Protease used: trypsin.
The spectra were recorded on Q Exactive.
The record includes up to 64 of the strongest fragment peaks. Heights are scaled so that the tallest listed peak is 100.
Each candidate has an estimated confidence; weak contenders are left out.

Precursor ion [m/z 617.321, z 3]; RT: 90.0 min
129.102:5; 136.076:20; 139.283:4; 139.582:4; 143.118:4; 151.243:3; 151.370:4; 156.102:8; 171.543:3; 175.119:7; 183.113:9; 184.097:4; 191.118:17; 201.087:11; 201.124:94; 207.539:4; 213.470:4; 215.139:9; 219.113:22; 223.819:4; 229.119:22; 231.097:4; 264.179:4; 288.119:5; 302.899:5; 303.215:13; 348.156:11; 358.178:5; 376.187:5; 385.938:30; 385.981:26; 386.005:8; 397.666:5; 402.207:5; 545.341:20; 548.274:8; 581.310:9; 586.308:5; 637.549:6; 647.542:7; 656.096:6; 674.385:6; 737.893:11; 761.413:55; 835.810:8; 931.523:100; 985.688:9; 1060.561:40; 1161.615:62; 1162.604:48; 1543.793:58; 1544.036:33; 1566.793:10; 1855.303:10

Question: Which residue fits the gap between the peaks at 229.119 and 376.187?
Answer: gap=147.068; residue=phenylalanine (F); residue mass=147.068

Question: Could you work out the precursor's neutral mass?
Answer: 1848.941 Da. Working: subtract the proton mass 1.00728 from the m/z, then multiply by 3.

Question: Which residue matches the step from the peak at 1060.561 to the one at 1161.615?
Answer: Taking the difference yields 101.054, in agreement with threonine (T), residue mass 101.048.

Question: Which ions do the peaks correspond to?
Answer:
175.119 → y1+
303.215 → y2+
545.341 → y4+
674.385 → y5+
761.413 → y6+
931.523 → y8+
1060.561 → y9+
1161.615 → y10+
581.310 → y10++
737.893 → y13++
229.119 → b2+
376.187 → b3+
358.178 → b3-H2O+
201.124 → a2+
191.118 → int FA-CO
201.087 → int AE
215.139 → int IT
219.113 → int FA
231.097 → int TE
288.119 → int TEG
348.156 → int FAE

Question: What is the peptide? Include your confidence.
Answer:
1. DIFAEITEGISELEKR (prob. 0.99)

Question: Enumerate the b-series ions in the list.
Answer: b2 and b3.

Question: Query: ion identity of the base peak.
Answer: The ion at m/z 931.523 is y8+, corresponding to the last 8 residues (GISELEKR), charge 1+.

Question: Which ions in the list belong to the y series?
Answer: y1, y2, y4, y5, y6, y8, y9, y10 and y13.

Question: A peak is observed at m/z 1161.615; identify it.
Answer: The peak at m/z 1161.615 is the ion y10+, which here means the last 10 residues (TEGISELEKR), charge 1+.